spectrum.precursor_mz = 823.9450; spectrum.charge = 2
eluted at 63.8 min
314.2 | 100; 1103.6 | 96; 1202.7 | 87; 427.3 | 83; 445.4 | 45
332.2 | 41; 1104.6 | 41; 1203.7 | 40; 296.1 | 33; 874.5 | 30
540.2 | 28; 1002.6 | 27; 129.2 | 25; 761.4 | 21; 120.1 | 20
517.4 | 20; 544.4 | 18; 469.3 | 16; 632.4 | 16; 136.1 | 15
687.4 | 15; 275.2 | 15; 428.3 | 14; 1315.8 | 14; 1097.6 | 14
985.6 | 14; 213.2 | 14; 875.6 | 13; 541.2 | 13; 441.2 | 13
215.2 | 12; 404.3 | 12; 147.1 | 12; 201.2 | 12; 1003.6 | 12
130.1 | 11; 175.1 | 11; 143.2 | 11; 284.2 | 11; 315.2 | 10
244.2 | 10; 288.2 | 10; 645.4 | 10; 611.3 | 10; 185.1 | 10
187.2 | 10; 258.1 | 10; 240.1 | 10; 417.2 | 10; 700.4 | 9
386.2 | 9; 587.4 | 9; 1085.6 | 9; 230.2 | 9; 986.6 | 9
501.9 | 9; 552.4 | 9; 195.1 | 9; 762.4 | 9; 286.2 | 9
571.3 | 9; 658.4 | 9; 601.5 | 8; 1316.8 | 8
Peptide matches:
  (ac)-TSTIVTQIEDIEKK | confident, 99%
PTMs: acetylation on the N-terminus; Molecular formula: C71H123N17O27; Explained intensity: 69%; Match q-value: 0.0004; Organism: Exaiptasia diaphana; Neutral mass: 1645.875 Da; Order not fixed by the main ion series: T1-T3
Fragment annotation:
m/z 129.2: y1-18
m/z 147.1: y1
m/z 213.2: b2-18
m/z 275.2: y2
m/z 314.2: b3-18
m/z 332.2: b3
m/z 386.2: y3-18
m/z 404.3: y3
m/z 417.2: a4
m/z 427.3: b4-18
m/z 428.3: b4-18 13C
m/z 445.4: b4
m/z 501.9: y8^2+
m/z 517.4: y4
m/z 544.4: b5
m/z 552.4: y9^2+
m/z 632.4: y5
m/z 645.4: b6
m/z 658.4: y11^2+
m/z 761.4: y6
m/z 762.4: y6 13C
m/z 874.5: y7
m/z 875.6: y7 13C
m/z 1002.6: y8
m/z 1003.6: y8 13C
m/z 1085.6: y9-18
m/z 1103.6: y9
m/z 1104.6: y9 13C
m/z 1202.7: y10
m/z 1203.7: y10 13C
m/z 1315.8: y11
m/z 1316.8: y11 13C

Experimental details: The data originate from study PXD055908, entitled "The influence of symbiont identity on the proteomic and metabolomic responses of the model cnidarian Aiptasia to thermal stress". This one is from Exaiptasia diaphana. The study asks how the identity of the dinoflagellate symbiont (native Breviolum minutum versus non-native Symbiodinium microadriaticum or Durusdinium trenchii) shapes the host proteome and metabolome response of the anemone Aiptasia to heat stress. Inoculated anemones were kept at control temperature or ramped to 32 °C, with 5 replicate jars per symbiont and temperature, and the host fraction was analysed. Sample details: material: host tissue fraction (symbionts removed). Enzyme used for proteolysis: trypsin. Spectra were acquired by HCD fragmentation; the instrument was Orbitrap Fusion Lumos. Fragment tolerance: 0.5 m/z.